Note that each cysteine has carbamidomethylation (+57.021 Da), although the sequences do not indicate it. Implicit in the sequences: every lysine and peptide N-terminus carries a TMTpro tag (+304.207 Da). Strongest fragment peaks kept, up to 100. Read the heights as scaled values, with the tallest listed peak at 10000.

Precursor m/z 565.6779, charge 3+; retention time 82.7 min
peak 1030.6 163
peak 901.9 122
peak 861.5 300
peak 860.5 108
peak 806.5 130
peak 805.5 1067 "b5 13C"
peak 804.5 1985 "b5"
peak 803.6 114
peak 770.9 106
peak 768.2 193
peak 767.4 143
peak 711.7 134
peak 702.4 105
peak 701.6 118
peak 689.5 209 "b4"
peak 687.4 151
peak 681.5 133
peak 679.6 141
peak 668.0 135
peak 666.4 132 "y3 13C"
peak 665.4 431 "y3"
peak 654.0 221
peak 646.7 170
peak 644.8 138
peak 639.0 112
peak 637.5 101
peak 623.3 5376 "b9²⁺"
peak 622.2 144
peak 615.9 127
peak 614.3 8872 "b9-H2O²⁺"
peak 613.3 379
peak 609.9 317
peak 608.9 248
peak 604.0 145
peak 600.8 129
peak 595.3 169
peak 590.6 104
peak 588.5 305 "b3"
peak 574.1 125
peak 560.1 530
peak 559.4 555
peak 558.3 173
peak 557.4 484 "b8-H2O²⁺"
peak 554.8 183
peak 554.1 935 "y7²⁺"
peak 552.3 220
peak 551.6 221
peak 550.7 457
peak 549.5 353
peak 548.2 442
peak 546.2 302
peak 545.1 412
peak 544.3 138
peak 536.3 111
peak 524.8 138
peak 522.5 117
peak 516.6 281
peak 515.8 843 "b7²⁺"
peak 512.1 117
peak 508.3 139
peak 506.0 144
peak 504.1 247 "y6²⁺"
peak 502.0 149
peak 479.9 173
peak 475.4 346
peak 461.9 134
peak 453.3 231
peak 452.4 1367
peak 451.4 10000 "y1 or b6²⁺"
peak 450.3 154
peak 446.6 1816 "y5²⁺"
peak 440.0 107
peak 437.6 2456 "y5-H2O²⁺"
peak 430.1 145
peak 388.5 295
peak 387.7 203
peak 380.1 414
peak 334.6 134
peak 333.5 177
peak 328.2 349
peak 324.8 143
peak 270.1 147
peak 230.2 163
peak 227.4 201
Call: LAVTDPETIK, 0.99
PTMs: only the fixed ones
Molecular formula: C64[13C]14H133N13[15N]4O23
Monoisotopic mass: 1694.0111 Da
Mass error: +0.4 ppm
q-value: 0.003
From protein: Cytochrome P450 3A11 (Cyp3a11, Q64459)
Peptide ends: one end was not made by the enzyme

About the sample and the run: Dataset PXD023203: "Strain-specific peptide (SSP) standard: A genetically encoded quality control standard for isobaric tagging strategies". The biological source of the sample is Mus musculus. Recorded for this sample: material: liver; mixed channels: liver from 8 mouse strains (129S1/SvImJ, A/J, C57BL/6J, CAST/EiJ, NOD/ShiLtJ, NZO/HlLtJ, PWK/PhJ, WSB/EiJ). Proteins were digested with trypsin. Instrument = Orbitrap Eclipse; fragmentation = CID. Fragment tolerance: 0.5 m/z.